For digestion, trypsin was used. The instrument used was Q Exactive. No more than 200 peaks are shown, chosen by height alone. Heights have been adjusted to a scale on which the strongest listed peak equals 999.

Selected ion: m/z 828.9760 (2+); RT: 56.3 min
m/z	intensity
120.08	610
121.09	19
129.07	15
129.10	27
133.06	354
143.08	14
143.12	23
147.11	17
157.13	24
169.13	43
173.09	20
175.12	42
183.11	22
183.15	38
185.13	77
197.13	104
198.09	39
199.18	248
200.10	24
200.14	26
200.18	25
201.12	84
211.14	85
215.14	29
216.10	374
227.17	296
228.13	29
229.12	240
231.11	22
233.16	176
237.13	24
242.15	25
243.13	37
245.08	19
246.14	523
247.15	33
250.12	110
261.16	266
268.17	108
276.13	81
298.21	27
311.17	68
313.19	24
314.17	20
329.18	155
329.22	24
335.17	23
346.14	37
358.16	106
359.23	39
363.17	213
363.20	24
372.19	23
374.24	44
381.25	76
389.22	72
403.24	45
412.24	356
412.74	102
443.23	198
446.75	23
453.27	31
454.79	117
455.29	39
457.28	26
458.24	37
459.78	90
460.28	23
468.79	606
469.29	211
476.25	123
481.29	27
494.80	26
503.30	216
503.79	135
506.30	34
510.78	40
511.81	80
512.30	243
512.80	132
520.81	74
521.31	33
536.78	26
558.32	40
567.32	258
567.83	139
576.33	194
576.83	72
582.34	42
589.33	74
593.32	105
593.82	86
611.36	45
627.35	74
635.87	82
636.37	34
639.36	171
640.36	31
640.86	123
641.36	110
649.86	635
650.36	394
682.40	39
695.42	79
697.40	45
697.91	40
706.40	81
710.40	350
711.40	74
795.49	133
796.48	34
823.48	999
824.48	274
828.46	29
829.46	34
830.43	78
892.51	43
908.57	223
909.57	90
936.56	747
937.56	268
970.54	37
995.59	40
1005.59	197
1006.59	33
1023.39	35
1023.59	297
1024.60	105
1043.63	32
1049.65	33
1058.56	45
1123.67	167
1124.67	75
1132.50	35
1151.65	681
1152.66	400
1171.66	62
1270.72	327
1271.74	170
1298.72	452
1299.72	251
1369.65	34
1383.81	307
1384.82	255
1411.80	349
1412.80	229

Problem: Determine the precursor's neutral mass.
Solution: 1655.937 Da, which is the difference m/z − 1.00728 multiplied by 2.

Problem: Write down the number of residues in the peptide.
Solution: It contains 16 residues.

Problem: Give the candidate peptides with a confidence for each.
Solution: GATGRPVALLSQFLLN 0.99

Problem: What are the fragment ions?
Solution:
Imm-F	120.08
Imm-F M+1	121.09
b2	129.07
y1	133.06
int(AL-CO)	157.13
int(PV-CO)	169.13
int(AT)	173.09
int(LS-H2O)	183.11
int(AL)	185.13
int(PV)	197.13
int(SQ-H2O)	198.09
int(LL-CO)	199.18
int(LL-CO) M+1	200.18
int(LS)	201.12
int(SQ)	216.10
int(LL)	227.17
y2-H2O	228.13
y2-NH3	229.12
int(FL-CO)	233.16
y2	246.14
y2 M+1	247.15
int(FL)	261.16
int(PVA)	268.17
int(QF)	276.13
int(ALL)	298.21
int(LSQ-H2O)	311.17
int(LSQ)	329.18
y3	359.23
int(SQF)	363.17
int(FLL)	374.24
int(PVAL)	381.25
int(QFL)	389.22
b9-H2O 2+	403.24
b9 2+	412.24
b9 2+ M+1	412.74
b5	443.23
b10-H2O 2+	459.78
b10-H2O 2+ M+1	460.28
b10 2+	468.79
b10 2+ M+1	469.29
int(LSQF)	476.25
b11-H2O 2+	503.30
b11-H2O 2+ M+1	503.79
y4	506.30
b11 2+	512.30
b11 2+ M+1	512.80
b12-H2O 2+	567.32
b12-H2O 2+ M+1	567.83
b12 2+	576.33
b12 2+ M+1	576.83
a7	611.36
b7	639.36
b7 M+1	640.36
b13-H2O 2+	640.86
b13-H2O 2+ M+1	641.36
b13 2+	649.86
b13 2+ M+1	650.36
a8	682.40
b14-H2O 2+	697.40
b14 2+	706.40
b8	710.40
b8 M+1	711.40
a9	795.49
a9 M+1	796.48
b9	823.48
b9 M+1	824.48
b10	936.56
b10 M+1	937.56
b11-H2O	1005.59
b11-H2O M+1	1006.59
b11	1023.59
b11 M+1	1024.60
b12	1151.65
b12 M+1	1152.66
a13	1270.72
b13	1298.72
b13 M+1	1299.72
a14	1383.81
a14 M+1	1384.82
b14	1411.80
b14 M+1	1412.80